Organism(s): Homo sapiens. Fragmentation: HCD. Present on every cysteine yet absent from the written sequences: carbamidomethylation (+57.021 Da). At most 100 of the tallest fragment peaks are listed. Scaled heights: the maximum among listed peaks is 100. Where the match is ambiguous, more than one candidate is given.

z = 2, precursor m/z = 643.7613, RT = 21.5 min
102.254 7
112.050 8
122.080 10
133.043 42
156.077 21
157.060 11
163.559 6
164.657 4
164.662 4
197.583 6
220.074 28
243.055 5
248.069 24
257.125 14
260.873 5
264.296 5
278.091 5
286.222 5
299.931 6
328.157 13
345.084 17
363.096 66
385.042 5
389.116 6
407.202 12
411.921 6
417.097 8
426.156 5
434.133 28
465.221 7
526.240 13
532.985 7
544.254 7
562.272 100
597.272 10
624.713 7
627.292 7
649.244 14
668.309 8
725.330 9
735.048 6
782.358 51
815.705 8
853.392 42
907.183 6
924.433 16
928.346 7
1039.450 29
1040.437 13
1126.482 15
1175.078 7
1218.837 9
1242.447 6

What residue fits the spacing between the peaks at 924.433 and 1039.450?
The distance between the peaks is 115.017, which fits the residue mass of aspartate (D), 115.027.

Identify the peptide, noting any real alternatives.
CSDAAGYPHATH (prob. 0.99)

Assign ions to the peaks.
133.043 (a1) | 156.077 (y1) | 220.074 (a2) | 248.069 (b2) | 257.125 (y2) | 328.157 (y3) | 345.084 (b3-H2O) | 363.096 (b3) | 407.202 (internal PHAT) | 434.133 (b4) | 465.221 (y4) | 544.254 (y5-H2O) | 562.272 (y5) | 725.330 (y6) | 782.358 (y7) | 853.392 (y8) | 924.433 (y9) | 1039.450 (y10) | 1126.482 (y11)